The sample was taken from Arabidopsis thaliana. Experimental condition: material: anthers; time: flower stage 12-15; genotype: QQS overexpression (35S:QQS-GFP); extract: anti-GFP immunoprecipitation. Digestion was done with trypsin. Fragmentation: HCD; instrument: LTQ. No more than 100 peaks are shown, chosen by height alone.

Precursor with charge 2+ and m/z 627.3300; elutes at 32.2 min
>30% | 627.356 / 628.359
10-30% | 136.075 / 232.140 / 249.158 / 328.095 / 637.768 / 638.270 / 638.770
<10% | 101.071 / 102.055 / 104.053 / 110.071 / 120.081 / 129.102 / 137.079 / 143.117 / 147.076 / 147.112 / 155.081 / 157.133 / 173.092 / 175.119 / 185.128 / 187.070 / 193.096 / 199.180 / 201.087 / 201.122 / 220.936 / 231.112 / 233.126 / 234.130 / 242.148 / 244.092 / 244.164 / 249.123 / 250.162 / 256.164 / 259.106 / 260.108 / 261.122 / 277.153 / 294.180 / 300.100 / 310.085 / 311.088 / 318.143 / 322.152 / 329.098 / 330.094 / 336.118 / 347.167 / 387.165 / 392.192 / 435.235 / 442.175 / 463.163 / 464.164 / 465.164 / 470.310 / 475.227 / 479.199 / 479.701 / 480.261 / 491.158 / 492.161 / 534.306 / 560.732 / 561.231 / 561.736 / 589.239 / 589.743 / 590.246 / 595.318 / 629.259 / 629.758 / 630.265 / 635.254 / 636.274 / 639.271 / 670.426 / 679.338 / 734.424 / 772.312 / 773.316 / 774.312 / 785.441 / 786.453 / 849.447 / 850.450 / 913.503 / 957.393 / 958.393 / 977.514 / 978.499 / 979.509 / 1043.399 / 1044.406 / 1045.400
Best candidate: YLQDSIVLM[Oxidation]R
Estimated probability: 99%
Also possible: none
Molecular formula: C55H92N14O17S | Error: -2.5 ppm | Neutral mass: 1252.645 Da | Order not shown by the fragments: Y1-L2, S5-I6
Marked peaks: {"101.07": "imm. Q", "104.05": "imm. M", "136.08": "imm. Y", "137.08": "imm. Y isotope", "175.12": "y1", "249.16": "a2", "250.16": "a2 isotope", "277.15": "b2", "322.15": "y2", "435.24": "y3", "470.31": "y4-64", "480.26": "y8-18^2+", "534.31": "y4", "670.43": "y6-64", "734.42": "y6", "849.45": "y7", "850.45": "y7 isotope", "913.50": "y8-64", "977.51": "y8"}